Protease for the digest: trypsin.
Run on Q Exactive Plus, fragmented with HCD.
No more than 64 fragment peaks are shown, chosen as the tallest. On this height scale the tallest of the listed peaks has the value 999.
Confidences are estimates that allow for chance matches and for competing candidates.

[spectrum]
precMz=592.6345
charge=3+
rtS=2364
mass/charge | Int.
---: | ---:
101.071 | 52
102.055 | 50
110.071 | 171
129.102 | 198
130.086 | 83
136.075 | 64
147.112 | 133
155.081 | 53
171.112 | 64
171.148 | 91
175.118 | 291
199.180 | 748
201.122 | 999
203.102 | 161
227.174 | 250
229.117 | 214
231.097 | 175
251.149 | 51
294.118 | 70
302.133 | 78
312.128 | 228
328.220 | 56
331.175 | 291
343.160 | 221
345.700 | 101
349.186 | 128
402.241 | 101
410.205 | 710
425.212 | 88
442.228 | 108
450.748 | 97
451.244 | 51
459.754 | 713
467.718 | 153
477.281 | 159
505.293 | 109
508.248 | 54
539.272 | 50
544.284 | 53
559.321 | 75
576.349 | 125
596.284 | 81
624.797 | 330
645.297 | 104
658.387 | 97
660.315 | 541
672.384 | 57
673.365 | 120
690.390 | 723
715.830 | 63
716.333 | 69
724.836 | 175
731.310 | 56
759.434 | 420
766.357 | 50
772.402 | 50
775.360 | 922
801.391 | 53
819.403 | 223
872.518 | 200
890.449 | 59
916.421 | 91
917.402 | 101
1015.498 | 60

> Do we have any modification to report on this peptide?
Yes, report deamidation on N10.

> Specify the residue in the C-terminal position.
Arginine, symbol R.

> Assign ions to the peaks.
y1 175.118
y5²⁺ 331.175
y7 819.403
y7²⁺ 410.205
y8²⁺ 467.718
y11²⁺ 596.284
y12²⁺ 624.797
y13²⁺ 660.315
y14²⁺ 724.836
y15²⁺ 775.360
b2 227.174
b3 328.220
b16²⁺ 801.391
y8-H2O 916.421
y8-NH3 917.402
y14-H2O²⁺ 715.830
y15-H2O²⁺ 766.357
a2 199.180
SL internal 201.122
TT internal 203.102
LN[Deamidated] internal 229.117
TE internal 231.097
TEA internal 302.133
Imm-E 102.055
y14-H2O²⁺ isotope 716.333

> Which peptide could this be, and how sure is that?
  LITEAGGSLN[Deamidated]GTTNRDR: 0.99

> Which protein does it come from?
Protease, insulinase family/protease, insulinase family (VC_0554, Q9KUG7), residues 117 to 133.